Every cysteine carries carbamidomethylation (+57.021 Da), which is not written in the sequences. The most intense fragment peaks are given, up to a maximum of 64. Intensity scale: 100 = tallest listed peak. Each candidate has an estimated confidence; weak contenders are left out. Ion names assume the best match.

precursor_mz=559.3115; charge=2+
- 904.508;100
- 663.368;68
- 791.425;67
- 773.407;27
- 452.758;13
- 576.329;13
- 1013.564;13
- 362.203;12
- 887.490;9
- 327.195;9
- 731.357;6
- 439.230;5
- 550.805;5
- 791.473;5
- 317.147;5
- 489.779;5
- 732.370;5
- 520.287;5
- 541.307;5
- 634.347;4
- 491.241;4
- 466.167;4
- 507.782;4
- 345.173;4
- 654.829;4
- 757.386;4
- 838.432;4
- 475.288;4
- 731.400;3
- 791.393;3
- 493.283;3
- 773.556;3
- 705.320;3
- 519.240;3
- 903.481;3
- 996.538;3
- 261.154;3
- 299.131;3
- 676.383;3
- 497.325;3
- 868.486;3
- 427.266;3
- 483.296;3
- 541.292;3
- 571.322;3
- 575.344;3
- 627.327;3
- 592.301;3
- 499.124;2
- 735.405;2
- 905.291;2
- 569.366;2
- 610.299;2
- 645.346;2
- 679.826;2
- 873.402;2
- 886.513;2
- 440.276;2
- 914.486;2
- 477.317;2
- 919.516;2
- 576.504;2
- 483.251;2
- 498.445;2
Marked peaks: 261.154 y2, 317.147 int QST, 345.173 y3-NH3, 362.203 y3, 452.758 y8++, 475.288 y4, 493.283 y9-H2O++, 550.805 precursor-NH3++, 576.329 y5, 663.368 y6, 773.407 y7-H2O, 791.425 y7, 887.490 y8-NH3, 904.508 y8
Hits: {"NVLQSTLTNK": "99%"}
Chemical formula: C47H84N14O17
Precursor mass error: -4.9 ppm
Intensity explained: 66%
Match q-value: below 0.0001
Protein match: CarboxypepD_reg-like domain-containing protein (SAMN05444388_102348, A0A1M5J1J0)
Order taken from the database: N1-V2, N9-K10

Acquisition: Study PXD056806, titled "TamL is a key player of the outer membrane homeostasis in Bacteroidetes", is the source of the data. Origin (species): Flavobacterium johnsoniae. Recorded for this sample: medium: CYE medium. The proteins underwent trypsin digestion. The peptides were measured on timsTOF Pro.